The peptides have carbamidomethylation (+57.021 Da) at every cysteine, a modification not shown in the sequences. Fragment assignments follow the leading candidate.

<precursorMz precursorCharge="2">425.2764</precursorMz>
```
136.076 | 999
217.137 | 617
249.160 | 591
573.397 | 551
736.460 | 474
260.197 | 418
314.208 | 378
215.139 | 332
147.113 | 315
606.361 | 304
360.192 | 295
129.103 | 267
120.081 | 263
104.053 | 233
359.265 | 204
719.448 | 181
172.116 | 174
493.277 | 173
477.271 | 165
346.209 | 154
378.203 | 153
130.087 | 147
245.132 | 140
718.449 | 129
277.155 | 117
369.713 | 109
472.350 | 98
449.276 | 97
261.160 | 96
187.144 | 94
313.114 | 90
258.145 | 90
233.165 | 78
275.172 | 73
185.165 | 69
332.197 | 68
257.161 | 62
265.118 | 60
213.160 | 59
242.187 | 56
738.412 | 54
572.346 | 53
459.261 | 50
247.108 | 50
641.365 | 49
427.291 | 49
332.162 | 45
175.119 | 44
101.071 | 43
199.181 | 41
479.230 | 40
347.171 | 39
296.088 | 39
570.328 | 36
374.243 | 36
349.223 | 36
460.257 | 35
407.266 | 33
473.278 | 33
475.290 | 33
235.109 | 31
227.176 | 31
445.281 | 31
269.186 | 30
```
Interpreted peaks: 147.113: y1 +K, 260.197: y2 +I, 359.265: y3 +V, 472.350: y4 +L, 573.397: y5 +T, 736.460: y6 +Y, 277.155: b2 +IY, 378.203: b3 +T, 129.103: y1-H2O, 130.087: y1-NH3, 242.187: y2-H2O, 718.449: y6-H2O, 360.192: b3-H2O, 473.278: b4-H2O, 572.346: b5-H2O, 249.160: a2, 185.165: int. LV-CO, 187.144: int. TL-CO, 213.160: int. LV, 215.139: int. TL, 247.108: int. YT-H2O, 265.118: int. YT, 314.208: int. TLV, 427.291: int. TLVI, 477.271: int. YTLV, 136.076: immonium Y
Rank 1: IYTLVIK (confident, 99%)
Chemical formula: C42H72N8O10 | Calculated monoisotopic mass: 848.5371 Da | Intensity explained: 62% | Bonds covered: 6 of 6 | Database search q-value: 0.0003 | Source protein: Uncharacterized protein LOC116290940 isoform X2 (LOC116290940, A0A6P8HMQ2) | Position in protein: 1540-1546 | Order taken from the database: none
Probably mixed in: MLLFAQK, 2+, precursor 425.75. Ions: 245.132: b2, 275.172: y2, 346.209: y3, 493.277: y4, 606.361: y5, 719.448: y6

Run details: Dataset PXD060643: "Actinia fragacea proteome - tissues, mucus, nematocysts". The sample comes from Actinia fragacea. Experimental condition: extract: SDT buffer protein extract, trypsin digest. Protein cleavage by trypsin. MS/MS on Q Exactive HF, fragmentation by HCD.